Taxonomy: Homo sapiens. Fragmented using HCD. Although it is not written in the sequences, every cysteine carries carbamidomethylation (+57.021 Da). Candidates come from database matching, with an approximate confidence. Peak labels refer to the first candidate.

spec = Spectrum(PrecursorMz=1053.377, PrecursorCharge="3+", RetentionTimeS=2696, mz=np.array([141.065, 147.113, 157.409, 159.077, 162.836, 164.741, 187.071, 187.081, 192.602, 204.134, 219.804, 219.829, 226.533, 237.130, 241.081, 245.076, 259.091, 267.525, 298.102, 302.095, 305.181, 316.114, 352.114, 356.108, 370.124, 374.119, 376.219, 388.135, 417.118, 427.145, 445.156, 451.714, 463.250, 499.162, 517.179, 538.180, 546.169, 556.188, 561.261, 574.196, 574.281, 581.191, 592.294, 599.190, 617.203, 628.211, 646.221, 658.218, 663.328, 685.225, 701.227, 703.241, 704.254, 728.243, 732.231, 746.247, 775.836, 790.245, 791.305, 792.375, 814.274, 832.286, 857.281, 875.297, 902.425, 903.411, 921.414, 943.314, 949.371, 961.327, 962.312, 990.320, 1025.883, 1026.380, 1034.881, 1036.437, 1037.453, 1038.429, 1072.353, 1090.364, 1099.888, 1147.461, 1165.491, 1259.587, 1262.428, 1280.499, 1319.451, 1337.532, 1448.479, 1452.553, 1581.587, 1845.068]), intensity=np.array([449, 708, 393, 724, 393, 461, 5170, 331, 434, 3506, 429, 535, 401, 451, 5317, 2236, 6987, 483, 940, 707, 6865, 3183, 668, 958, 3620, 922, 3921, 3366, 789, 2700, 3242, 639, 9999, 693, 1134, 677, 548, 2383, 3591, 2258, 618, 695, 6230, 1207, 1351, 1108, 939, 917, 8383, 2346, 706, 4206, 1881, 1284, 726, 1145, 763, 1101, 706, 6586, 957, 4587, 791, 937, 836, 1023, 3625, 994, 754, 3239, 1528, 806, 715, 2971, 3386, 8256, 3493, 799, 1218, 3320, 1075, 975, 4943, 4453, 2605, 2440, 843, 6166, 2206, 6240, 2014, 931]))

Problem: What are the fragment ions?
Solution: y_1 = 147.11 | y_2 = 204.13 | y_3 = 305.18 | y_4 = 376.22 | y_5 = 463.25 | y_6 = 592.29 | y_7 = 663.33 | y_8 = 792.38 | y_9 = 921.41 | y_10 = 1036.44 | y_11 = 1165.49 | y_12 = 1280.50 | y_13 = 1337.53 | y_14 = 1452.55 | y_15 = 1581.59 | y_15(2+) = 791.31 | y_20(2+) = 1034.88 | b_2 = 187.07 | b_3 = 316.11 | b_4 = 445.16 | b_5 = 574.20 | b_6 = 703.24 | b_7 = 832.29 | b_8 = 961.33 | b_9 = 1090.36 | b_11 = 1262.43 | b_13 = 1448.48 | y_6-H2O = 574.28 | y_9-H2O = 903.41 | y_20-H2O(2+) = 1025.88 | b_3-H2O = 298.10 | b_4-H2O = 427.15 | b_5-H2O = 556.19 | b_6-H2O = 685.23 | b_7-H2O = 814.27 | b_8-H2O = 943.31 | b_9-H2O = 1072.35 | a_2 = 159.08 | internal-EE-H2O = 241.08 | internal-ED = 245.08 | internal-EE = 259.09 | internal-EED-H2O = 356.11 | internal-EEE-H2O = 370.12 | internal-EED = 374.12 | internal-EEE = 388.14 | internal-EEEE = 517.18

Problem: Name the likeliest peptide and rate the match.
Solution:
  GEEEEEEEEGDGEEEDGDEDEEAESATGK - 99%

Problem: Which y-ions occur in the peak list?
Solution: y1, y2, y3, y4, y5, y6, y7, y8, y9, y10, y11, y12, y13, y14, y15 and y20.

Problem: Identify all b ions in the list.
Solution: b2, b3, b4, b5, b6, b7, b8, b9, b11 and b13.

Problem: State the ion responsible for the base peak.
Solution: The signal at m/z 463.250 corresponds to y_5, namely the last 5 residues (SATGK), charge 1+.